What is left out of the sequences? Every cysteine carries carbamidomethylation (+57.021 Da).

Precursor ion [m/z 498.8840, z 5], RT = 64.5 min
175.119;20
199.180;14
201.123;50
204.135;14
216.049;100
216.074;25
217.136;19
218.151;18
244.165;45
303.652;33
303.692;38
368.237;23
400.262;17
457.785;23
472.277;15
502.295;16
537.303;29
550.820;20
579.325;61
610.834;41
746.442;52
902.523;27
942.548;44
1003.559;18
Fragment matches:
- 218.151: y2
- 746.442: y7
- 902.523: y9
- 1003.559: y10
- 502.295: y10(2+)
- 550.820: y11(2+)
- 579.325: y12(2+)
- 942.548: b9
- 537.303: b10(2+)
- 610.834: b11(2+)
- 201.123: y2-NH3
- 472.277: internal KTEL
Possible sequences:
1. VGKRPIGSFMFLGPTGVGKTELAK	90%
Mods: none
Theoretical neutral mass: 2489.3828 Da
Precursor error: +0.3 ppm
Share of listed intensity explained: 51%
Bond coverage: 9 of 23
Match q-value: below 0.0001
Observed mass: 2489.384 Da
Stretches of unproven order: V1-F9, G16-V17, G18-L22, A23-K24

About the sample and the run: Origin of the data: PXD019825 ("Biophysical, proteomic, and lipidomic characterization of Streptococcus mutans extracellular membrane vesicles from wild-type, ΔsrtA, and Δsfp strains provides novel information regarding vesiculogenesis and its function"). Organism(s): Streptococcus mutans serotype C. Streptococcus mutans wild type and deletion mutants of sortase A and the 4'-phosphopantetheinyl transferase Sfp were compared. These runs are the proteomes of cytoplasmic membrane preparations from each strain. The design tests how the gene deletions change the membrane proteome. Protein cleavage by trypsin. Spectra from Q Exactive HF.